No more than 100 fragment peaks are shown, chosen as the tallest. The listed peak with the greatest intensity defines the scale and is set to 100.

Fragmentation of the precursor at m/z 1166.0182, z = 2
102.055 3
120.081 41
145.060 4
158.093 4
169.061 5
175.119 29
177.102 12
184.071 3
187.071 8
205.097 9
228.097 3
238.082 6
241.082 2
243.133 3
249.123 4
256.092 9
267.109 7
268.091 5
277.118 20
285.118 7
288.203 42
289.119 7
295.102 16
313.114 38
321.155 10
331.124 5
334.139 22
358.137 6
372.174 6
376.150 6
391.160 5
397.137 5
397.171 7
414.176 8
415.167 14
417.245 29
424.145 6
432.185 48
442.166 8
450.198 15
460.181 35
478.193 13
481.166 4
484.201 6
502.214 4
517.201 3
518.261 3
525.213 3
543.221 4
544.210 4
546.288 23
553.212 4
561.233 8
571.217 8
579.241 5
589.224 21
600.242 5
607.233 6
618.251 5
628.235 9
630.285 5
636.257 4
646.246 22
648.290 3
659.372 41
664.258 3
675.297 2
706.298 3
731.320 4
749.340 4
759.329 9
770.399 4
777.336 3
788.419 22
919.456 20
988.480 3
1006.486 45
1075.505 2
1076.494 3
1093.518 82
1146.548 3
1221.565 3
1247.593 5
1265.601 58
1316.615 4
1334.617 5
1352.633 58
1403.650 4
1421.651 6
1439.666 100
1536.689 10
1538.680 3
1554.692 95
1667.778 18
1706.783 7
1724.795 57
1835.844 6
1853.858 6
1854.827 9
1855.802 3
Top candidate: EGSGFEGLDSSTASSMELEELR
Chance of being right: 0.99
Calculated monoisotopic mass: 2330.0220 Da; Explained intensity: 79%; Measured neutral mass: 2330.022 Da; Order taken from the database: E1-G2, S3-G4, T12-A13
Fragment matches:
102.055	a1
120.081	Imm-F
145.060	internal GS
158.093	y1-17
169.061	b2-18
175.119	y1
177.102	internal GF-28
187.071	b2
205.097	internal GF
243.133	internal EL
249.123	internal FE-28
256.092	b3-18
277.118	internal FE
288.203	y2
313.114	b4-18
331.124	b4
334.139	internal GFE
372.174	internal ELE
391.160	internal GFEG
417.245	y3
450.198	a5
460.181	b5-18
478.193	b5
546.288	y4
579.241	a6
589.224	b6-18
607.233	b6
636.257	a7
646.246	b7-18
659.372	y5
664.258	b7
749.340	a8
759.329	b8-18
770.399	y6-18
777.336	b8
788.419	y6
919.456	y7
988.480	y8-18
1006.486	y8
1075.505	y9-18
1076.494	y9-17
1093.518	y9
1146.548	y10-18
1247.593	y11-18
1265.601	y11
1334.617	y12-18
1352.633	y12
1421.651	y13-18
1439.666	y13
1536.689	y14-18
1554.692	y14
1667.778	y15
1706.783	y16-18
1724.795	y16
1835.844	y17-18

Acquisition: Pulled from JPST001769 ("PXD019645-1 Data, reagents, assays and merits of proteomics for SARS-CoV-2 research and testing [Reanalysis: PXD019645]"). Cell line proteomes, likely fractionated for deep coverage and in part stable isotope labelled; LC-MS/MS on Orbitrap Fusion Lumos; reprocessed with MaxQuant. The digestion used trypsin. Source instrument: Orbitrap Fusion Lumos.